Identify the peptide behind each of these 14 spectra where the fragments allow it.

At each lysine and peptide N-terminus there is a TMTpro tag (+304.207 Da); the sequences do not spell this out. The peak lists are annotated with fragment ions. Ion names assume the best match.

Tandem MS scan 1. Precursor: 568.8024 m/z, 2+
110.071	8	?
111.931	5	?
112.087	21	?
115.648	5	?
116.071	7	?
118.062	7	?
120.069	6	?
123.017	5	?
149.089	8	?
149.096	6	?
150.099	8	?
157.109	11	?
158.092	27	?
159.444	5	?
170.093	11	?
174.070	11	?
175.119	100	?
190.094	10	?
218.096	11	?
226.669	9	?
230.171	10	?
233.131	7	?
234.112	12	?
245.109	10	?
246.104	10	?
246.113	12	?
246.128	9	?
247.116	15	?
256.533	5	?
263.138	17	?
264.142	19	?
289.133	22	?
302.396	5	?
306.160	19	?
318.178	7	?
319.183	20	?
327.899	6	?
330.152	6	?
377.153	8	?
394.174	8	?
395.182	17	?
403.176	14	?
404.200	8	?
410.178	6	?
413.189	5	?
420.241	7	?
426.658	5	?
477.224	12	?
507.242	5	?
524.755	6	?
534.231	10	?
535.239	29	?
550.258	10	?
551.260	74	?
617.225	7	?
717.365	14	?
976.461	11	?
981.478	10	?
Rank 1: no confident match

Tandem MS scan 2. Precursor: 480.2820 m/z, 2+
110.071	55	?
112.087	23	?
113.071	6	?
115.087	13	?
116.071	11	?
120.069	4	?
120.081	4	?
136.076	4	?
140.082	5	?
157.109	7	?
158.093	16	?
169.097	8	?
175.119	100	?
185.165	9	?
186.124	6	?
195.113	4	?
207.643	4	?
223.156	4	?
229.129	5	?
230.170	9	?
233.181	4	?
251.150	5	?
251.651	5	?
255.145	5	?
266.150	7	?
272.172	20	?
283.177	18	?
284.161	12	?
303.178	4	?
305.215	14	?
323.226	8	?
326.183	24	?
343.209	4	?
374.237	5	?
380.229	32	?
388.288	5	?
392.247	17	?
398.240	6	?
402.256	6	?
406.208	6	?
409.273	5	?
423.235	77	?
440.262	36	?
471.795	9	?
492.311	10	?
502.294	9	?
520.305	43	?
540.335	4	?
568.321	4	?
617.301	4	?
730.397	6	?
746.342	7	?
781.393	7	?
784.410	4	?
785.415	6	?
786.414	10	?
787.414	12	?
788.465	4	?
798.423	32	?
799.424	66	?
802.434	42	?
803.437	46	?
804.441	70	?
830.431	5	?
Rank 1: unknown

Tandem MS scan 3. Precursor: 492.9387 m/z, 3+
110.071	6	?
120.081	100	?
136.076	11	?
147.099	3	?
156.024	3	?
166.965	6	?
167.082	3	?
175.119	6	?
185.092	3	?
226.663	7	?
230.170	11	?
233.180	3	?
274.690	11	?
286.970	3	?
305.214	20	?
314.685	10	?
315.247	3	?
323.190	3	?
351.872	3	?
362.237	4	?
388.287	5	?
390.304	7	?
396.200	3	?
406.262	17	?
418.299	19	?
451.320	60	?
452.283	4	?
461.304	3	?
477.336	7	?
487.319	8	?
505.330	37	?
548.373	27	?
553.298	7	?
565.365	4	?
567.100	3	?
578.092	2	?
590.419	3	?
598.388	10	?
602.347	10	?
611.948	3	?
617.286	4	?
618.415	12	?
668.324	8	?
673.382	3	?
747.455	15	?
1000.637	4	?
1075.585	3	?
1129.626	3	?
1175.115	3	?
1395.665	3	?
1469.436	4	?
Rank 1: not identified

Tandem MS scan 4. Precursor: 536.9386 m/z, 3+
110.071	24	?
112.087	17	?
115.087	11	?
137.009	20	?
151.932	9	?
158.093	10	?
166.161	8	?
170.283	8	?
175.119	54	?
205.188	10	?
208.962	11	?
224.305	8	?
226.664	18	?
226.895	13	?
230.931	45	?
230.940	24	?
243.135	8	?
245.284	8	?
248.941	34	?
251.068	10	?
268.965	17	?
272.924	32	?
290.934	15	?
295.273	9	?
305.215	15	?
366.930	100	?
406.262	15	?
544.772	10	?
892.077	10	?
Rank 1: no reliable match

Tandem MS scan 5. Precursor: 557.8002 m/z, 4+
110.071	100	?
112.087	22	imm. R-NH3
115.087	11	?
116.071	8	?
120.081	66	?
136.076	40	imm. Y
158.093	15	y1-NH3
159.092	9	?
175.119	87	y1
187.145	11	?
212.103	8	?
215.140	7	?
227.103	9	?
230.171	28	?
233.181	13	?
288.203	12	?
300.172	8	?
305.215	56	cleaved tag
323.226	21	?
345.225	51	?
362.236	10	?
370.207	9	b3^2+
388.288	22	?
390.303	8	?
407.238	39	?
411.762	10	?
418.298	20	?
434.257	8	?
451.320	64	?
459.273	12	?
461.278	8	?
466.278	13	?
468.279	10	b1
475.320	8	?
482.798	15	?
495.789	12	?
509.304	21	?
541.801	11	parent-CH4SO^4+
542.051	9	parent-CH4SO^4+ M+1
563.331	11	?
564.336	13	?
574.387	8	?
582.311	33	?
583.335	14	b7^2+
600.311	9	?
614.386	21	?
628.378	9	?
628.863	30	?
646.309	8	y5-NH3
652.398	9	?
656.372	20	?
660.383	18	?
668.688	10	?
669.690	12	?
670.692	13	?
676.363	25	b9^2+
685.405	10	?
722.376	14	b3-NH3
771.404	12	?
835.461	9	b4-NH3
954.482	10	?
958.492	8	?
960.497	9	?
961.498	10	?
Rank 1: YRDLIEAADTIGQM(ox)RR [low]

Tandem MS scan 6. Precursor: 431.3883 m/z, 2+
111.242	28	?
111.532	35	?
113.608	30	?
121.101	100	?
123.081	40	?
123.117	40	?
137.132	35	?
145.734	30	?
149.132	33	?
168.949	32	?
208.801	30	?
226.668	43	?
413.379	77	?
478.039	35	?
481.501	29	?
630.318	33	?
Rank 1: unknown

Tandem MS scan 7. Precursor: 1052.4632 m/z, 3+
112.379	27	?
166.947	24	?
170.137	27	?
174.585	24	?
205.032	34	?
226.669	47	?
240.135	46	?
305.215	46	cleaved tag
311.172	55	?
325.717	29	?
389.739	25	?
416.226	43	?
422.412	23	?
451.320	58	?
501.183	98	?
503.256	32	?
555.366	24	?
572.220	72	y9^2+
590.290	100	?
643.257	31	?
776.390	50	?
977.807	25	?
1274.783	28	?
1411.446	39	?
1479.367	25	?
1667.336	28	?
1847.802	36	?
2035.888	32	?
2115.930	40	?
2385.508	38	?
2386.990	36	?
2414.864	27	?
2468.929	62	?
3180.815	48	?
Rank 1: ACDFLLSRQMADGGWGEDFESCEER [low]

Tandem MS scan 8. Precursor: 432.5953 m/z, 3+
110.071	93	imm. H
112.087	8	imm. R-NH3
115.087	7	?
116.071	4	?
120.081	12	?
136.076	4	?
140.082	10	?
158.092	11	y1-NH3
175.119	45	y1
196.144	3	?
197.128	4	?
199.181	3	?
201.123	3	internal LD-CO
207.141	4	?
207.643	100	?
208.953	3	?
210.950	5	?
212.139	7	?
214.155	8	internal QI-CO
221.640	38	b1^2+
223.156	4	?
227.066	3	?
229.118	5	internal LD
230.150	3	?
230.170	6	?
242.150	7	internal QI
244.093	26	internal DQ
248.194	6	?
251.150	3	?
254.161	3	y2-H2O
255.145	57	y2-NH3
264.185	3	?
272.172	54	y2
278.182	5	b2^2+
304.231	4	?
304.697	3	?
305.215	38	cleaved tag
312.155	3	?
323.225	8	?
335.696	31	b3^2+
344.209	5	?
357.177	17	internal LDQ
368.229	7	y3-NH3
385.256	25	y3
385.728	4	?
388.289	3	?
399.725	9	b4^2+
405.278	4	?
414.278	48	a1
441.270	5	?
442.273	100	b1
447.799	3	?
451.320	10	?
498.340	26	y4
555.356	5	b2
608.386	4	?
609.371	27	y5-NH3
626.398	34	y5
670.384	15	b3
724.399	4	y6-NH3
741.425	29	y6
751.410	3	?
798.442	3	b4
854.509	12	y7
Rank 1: HLDQIIPR [high]
Order not fixed by the main ion series: none

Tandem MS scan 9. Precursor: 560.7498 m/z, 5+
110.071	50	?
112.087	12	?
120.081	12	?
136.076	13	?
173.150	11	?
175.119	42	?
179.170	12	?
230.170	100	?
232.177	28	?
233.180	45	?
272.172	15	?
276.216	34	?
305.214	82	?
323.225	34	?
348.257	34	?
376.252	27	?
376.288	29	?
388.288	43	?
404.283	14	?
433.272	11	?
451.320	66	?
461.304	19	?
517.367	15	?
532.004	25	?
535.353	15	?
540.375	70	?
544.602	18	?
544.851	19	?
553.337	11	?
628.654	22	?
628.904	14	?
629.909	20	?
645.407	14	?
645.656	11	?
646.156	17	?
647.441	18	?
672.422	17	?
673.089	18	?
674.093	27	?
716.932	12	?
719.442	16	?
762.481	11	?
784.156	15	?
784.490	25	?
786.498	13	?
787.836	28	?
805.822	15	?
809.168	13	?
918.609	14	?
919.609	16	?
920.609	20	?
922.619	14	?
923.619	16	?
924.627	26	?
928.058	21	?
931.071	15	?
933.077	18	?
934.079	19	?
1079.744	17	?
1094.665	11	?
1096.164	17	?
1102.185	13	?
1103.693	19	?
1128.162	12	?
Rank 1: no reliable match

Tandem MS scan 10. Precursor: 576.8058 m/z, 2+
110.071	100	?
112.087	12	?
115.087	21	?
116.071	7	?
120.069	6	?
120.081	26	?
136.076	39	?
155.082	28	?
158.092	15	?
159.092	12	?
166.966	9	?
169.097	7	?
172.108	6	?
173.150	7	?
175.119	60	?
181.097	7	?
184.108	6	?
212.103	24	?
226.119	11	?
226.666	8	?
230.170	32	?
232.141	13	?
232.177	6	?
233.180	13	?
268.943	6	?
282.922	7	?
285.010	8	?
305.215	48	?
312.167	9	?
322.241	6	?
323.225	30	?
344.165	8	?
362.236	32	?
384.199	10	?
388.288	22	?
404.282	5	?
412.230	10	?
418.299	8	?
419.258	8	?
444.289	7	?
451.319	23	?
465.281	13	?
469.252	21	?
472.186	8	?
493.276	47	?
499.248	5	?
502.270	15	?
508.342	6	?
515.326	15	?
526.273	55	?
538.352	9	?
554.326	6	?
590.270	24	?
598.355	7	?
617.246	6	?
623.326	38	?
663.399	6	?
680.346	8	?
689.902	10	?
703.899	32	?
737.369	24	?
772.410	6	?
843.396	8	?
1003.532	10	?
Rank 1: unassigned

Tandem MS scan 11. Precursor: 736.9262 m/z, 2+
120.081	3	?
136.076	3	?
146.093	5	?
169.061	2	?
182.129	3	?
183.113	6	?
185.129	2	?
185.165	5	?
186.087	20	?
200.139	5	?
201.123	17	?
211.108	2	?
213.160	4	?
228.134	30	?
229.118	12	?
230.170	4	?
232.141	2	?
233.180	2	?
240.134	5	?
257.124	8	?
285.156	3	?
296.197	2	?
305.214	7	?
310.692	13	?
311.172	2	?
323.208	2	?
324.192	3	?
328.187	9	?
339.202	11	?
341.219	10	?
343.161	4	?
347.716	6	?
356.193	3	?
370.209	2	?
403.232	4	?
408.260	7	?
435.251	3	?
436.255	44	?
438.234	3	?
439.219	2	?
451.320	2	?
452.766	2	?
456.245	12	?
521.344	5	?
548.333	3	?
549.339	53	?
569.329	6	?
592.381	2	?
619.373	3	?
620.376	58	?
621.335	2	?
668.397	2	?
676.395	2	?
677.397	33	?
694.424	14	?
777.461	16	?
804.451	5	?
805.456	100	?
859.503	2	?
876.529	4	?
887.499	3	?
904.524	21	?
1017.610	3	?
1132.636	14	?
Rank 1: none found

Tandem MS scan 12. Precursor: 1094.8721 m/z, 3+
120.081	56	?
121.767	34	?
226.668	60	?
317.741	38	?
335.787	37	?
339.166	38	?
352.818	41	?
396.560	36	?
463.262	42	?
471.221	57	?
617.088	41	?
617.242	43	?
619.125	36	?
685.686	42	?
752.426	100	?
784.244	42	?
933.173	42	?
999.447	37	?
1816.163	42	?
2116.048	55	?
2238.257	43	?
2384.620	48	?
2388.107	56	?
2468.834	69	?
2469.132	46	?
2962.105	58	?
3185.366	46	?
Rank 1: unassigned

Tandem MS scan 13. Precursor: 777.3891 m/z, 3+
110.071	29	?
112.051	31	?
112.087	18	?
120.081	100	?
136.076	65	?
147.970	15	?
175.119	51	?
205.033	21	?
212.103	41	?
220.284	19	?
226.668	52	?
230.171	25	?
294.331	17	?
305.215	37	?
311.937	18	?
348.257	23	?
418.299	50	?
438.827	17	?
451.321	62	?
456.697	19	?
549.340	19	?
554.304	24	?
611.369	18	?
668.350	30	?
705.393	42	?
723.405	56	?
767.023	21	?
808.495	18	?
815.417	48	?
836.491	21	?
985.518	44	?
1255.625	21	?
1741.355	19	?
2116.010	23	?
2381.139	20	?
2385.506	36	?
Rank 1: unassigned

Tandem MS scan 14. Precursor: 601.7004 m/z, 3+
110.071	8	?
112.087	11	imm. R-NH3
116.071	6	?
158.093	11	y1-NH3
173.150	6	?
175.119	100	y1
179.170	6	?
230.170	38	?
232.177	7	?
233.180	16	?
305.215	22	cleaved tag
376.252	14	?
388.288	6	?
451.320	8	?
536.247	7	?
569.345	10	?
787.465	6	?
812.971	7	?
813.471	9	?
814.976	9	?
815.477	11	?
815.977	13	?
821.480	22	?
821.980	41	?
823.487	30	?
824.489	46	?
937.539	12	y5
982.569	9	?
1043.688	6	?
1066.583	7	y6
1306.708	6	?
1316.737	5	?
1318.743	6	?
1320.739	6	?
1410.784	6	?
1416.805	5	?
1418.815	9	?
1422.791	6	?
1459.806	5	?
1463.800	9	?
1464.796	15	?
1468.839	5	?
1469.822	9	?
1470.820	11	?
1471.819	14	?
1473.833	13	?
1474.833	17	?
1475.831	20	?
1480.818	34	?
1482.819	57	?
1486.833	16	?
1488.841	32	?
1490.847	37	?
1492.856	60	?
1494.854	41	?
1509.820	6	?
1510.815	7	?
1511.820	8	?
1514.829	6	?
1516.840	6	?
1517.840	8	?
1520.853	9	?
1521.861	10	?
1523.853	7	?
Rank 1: KESQKDR [moderate]

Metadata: The sample material stems from Homo sapiens. Proteins were cut into peptides with trypsin. The spectra come from Orbitrap Exploris 480, and fragmentation was by HCD.